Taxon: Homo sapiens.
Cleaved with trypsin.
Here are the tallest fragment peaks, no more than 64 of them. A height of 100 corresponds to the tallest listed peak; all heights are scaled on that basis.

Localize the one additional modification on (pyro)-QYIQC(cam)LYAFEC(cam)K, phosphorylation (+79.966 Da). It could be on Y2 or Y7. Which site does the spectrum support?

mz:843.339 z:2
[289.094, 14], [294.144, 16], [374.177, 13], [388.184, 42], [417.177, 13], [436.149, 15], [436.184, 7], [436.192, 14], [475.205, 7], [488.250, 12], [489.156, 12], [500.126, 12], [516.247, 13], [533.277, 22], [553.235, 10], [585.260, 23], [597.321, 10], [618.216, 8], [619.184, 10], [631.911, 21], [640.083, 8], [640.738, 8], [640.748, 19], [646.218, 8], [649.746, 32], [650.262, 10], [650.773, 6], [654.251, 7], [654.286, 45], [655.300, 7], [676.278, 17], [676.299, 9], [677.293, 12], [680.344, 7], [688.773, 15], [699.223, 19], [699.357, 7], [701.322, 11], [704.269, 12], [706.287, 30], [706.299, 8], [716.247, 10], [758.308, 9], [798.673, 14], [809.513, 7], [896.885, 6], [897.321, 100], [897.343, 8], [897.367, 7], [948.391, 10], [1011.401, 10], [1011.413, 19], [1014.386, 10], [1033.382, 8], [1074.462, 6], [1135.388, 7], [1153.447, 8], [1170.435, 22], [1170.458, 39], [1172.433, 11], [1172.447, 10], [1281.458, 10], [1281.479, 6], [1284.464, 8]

Site = Y7; peptide = (pyro)-QYIQC(cam)LY(ph)AFEC(cam)K. A modification at Y7 accounts for b3 at 388.184, y9 2+ at 649.746 and y6 at 897.321, whereas one at Y2 does not.

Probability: 99%
Fragment annotation:
897.32 y6
654.29 y5
388.18 b3
649.75 y9 2+
1170.44 y8
640.75 y9-H2O 2+
676.28 b5
516.25 b4
488.25 a4
1281.46 y9-NH3
1014.39 b7-H2O
706.30 y10 2+
436.18 y3